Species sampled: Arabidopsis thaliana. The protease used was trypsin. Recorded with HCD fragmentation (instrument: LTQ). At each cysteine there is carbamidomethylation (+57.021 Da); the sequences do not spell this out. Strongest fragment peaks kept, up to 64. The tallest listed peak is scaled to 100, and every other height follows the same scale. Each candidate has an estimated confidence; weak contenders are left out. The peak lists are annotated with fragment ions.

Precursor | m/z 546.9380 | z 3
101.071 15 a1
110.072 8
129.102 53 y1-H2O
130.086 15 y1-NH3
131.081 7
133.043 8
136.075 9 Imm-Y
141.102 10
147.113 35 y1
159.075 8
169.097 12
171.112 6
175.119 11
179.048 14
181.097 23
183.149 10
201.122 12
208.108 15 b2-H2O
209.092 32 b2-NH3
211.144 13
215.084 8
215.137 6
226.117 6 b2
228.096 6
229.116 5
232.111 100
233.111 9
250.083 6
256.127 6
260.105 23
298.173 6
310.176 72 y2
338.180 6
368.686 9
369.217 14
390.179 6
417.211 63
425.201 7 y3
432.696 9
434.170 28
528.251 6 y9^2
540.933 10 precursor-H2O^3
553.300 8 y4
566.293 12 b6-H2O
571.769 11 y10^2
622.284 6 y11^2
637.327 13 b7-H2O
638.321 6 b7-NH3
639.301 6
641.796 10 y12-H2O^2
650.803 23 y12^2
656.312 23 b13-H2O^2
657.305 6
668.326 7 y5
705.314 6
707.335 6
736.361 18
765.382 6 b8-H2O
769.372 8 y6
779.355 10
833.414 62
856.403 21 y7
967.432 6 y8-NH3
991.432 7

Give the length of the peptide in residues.
Its length is 15 residues.

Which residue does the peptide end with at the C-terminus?
That is lysine (K).

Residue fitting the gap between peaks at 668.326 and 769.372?
The peaks are 101.046 apart, matching threonine (T) with residue mass 101.048.

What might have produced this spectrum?
QPIGTSAQSTDKDYK (very high, 99%)

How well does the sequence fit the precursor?
The calculated m/z is 546.9372, so the error is +1.5 ppm.

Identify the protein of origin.
Probable aquaporin PIP1-4 (PIP1.4, Q39196), residues 19 to 33; the same sequence is also encoded elsewhere (other genes: 2).

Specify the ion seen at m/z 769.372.
The peak at m/z 769.372 belongs to y6, i.e. the last 6 residues (TDKDYK), charge 1+.